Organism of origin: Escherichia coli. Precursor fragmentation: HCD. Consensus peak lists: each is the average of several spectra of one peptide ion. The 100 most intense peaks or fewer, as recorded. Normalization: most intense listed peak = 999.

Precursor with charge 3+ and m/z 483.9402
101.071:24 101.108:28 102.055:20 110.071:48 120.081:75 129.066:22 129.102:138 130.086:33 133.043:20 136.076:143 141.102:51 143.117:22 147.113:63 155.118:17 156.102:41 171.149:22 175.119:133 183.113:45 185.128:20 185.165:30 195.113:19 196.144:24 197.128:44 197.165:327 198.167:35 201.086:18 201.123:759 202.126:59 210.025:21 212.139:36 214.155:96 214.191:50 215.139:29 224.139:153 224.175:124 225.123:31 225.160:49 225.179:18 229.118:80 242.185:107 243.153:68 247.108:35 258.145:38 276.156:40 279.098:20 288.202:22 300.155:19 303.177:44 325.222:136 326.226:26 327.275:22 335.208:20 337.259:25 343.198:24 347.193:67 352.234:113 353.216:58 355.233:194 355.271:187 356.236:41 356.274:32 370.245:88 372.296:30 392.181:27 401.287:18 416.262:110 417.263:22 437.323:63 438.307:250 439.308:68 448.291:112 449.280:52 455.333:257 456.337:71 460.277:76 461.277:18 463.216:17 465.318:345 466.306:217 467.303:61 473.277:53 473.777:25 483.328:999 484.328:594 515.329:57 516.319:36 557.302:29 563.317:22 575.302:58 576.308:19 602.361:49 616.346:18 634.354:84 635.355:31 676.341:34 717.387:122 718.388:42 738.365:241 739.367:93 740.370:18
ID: KYTLGAVN(deam)SVIQR (confidence 0.90)
Modifications: deamidation on N8
Molecular formula: C64H108N18O20
Calculated monoisotopic mass: 1448.7987 Da
Explained intensity: 11%
Cleavages seen: 8 of 12
From protein: Cystathionine beta-lyase MetC (metC, P06721)
Location: 18-30
Fragment ions: 136.076 immonium Y, 175.119 y1, 717.387 y6, 416.262 y3, 634.354 b6, 515.329 y4, 602.361 y5, 303.177 y2, 718.388 y6 M+1, 635.355 b6 M+1, 101.108 a1, 101.071 immonium Q, 417.263 y3 M+1, 563.317 b5, 616.346 b6-H2O